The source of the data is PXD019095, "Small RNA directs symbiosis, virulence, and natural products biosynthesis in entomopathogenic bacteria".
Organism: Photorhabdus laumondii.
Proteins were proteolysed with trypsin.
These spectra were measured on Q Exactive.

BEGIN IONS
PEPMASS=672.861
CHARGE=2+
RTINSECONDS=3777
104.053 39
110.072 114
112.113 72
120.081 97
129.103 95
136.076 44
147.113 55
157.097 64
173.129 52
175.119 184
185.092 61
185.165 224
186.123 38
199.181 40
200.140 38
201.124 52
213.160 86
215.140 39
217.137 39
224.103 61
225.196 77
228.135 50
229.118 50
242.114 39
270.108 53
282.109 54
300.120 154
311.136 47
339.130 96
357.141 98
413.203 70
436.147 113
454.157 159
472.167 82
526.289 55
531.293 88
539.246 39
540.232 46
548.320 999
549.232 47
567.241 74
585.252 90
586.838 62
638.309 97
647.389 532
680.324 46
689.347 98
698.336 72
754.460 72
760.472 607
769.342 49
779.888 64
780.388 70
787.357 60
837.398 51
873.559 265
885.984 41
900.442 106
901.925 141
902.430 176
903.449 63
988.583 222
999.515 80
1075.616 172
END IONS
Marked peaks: 175.119 (y1 +R), 548.320 (y4 +PYL), 647.389 (y5 +V), 760.472 (y6 +L), 873.559 (y7 +L), 988.583 (y8 +D), 1075.616 (y9 +S), 586.838 (y10^2+ +P), 270.108 (b3 +DGP), 357.141 (b4 +S), 472.167 (b5 +D), 585.252 (b6 +L), 698.336 (b7 +L), 531.293 (y4-17), 339.130 (b4-18), 454.157 (b5-18), 567.241 (b6-18), 680.324 (b7-18), 242.114 (a3), 157.097 (int. PS-28), 185.092 (int. PS), 185.165 (int. LV-28), 201.124 (int. DL-28), 213.160 (int. LV), 229.118 (int. DL), 282.109 (int. PSD-18), 300.120 (int. PSD), 413.203 (int. PSDL), 526.289 (int. PSDLL), 136.076 (immonium Y)
Candidate: DGPSDLLVPYLR
Estimated confidence: 99%
Could also be: none
Elemental formula: C61H97N15O19; Intensity explained: 67%; Bond coverage: 8 of 11; Taxon: Photorhabdus laumondii; Measured neutral mass: 1343.707 Da; Order taken from the database: D1-G2, P9-L11